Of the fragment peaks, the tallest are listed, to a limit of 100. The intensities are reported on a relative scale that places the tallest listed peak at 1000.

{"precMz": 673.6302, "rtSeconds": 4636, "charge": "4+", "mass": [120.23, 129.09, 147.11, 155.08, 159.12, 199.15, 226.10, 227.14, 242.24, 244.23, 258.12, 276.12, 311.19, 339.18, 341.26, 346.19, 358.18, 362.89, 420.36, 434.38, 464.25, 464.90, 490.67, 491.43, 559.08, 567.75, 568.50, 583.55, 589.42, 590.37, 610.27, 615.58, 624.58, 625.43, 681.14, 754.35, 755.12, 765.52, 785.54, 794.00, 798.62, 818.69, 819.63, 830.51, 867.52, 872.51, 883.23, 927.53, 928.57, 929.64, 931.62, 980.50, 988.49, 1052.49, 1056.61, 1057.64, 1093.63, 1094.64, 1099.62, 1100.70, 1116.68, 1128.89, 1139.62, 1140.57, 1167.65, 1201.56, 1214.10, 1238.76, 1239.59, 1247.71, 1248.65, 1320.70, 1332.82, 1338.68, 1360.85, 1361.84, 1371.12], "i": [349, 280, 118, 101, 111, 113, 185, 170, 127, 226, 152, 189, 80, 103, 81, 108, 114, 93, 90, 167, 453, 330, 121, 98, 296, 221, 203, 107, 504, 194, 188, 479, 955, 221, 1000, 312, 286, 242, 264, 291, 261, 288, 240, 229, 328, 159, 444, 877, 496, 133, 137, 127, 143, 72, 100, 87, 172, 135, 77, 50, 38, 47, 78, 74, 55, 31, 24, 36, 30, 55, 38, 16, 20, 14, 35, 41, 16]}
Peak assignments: y1+ +K (147.11), y2+ +P (244.23), y5+ +PFT (589.42), y8+ +GAL (830.51), y9+ +P (927.53), y9++ (464.25), y10+ +E (1056.61), b11+ (1247.71), b11++ (624.58), b12+ +I (1360.85), b12++ (681.14), b13++ +F (754.35), b14++ +Q (818.69), b15++ +E (883.23), b16++ +P (931.62), b19++ +GAL (1052.49), y1-H2O+ (129.09), y2-H2O+ (226.10), y11-NH3+ (1167.65), b10-H2O+ (1116.68), imm. F (120.23), y5+ iso1 (590.37), y9+ iso1 (928.57), b11+ iso1 (1248.65)
Top hit: KRHIGNDIVTIIFQEPGALPFTPK - very likely, 90%
Modified residues: none; Formula: C125H199N33O33; Calculated monoisotopic mass: 2690.4908 Da; Explained intensity: 50%; Bonds covered: 9 of 23; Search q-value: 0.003; From protein: Signal-induced proliferation-associated 1-like protein 3 (Sipa1l3, G3X9J0); Residues: 709-732; Species: Mus musculus; Observed mass: 2690.492 Da; Order not fixed by the main ion series: K1-I11, G17-L19, P20-T22

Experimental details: The specimen is from Mus musculus. Sample conditions: strain: TX1072 female embryonic stem cell line or derived clone; material: embryonic stem cell nuclear extract; extract: anti-FLAG immunoprecipitation, on-bead digest. The sample was digested using trypsin. Instrument and fragmentation method: Orbitrap Fusion, HCD. The fragment scans are low resolution (about ±0.5 m/z).